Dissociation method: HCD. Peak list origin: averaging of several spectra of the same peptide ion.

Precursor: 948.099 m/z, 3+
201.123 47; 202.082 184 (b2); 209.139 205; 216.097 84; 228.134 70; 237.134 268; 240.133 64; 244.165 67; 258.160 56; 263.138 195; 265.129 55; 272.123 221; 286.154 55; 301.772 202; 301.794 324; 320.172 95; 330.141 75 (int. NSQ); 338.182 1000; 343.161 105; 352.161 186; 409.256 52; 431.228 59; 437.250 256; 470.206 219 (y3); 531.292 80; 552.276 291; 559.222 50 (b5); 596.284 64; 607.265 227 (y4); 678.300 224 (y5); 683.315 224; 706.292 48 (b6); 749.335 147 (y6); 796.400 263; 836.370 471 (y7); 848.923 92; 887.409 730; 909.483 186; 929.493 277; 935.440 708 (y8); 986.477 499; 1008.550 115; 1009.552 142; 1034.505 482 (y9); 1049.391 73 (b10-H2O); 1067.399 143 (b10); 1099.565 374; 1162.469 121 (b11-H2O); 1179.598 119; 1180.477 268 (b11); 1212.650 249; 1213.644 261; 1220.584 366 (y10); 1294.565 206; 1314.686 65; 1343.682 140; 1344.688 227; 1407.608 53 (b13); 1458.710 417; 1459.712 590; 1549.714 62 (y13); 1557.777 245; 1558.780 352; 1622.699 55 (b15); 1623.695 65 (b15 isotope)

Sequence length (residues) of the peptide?
The peptide is 25 residues long.

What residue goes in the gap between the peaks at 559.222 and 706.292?
The gap comes to 147.070. The residue that fits is phenylalanine (F), residue mass 147.068.

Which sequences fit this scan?
NSGYHFC[Carbamidomethyl]GGSLINSQWVVSAAHC[Carbamidomethyl]YK (confidence 0.99)

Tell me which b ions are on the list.
b2, b5, b6, b10, b11, b13 and b15.

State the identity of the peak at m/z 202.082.
At m/z 202.082 the ion is b2, which denotes the first 2 residues (NS), charge 1+.

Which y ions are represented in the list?
y3, y4, y5, y6, y7, y8, y9, y10 and y13.